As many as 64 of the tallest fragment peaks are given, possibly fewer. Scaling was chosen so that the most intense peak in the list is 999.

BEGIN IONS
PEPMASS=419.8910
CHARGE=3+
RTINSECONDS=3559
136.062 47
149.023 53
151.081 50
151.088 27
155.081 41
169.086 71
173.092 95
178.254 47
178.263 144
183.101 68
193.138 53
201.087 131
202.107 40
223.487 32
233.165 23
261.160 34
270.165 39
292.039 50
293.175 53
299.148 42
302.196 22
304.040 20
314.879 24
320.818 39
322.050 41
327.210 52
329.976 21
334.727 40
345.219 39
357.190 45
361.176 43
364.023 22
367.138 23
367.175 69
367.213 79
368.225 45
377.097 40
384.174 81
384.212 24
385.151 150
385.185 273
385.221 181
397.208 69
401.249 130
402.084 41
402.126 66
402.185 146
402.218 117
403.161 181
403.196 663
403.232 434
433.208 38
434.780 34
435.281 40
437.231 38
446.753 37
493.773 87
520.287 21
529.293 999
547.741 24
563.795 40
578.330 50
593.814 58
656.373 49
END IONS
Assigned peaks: y3 +VHF (402.218), y7 2+ (437.231), y8 2+ +L (493.773), y9 2+ +A (529.293), y10 2+ +E (593.814), b2 +AE (201.087), y9-H2O 2+ (520.287), a2 (173.092)
Top hit: AEALRISDVHF
How sure: confident
Also possible: none
Modified residues: none | Monoisotopic mass: 1256.6513 Da | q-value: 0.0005 | From protein: Chromobox protein homolog 6 (CBX6, O95503) | Protein positions: 87-97 | Precursor neutral mass: 1256.651 Da | Residues the ladder does not order: R5-D8, V9-F11

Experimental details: The sample derives from Homo sapiens. The sample: material: brain tumor tissue; clinical group: medulloblastoma; extract: HLA class I immunoprecipitation (W6/32). The peptides under study were measured in the absence of a protease digestion step. The fragmentation method was CID, and the measurements were made on Orbitrap Fusion Lumos.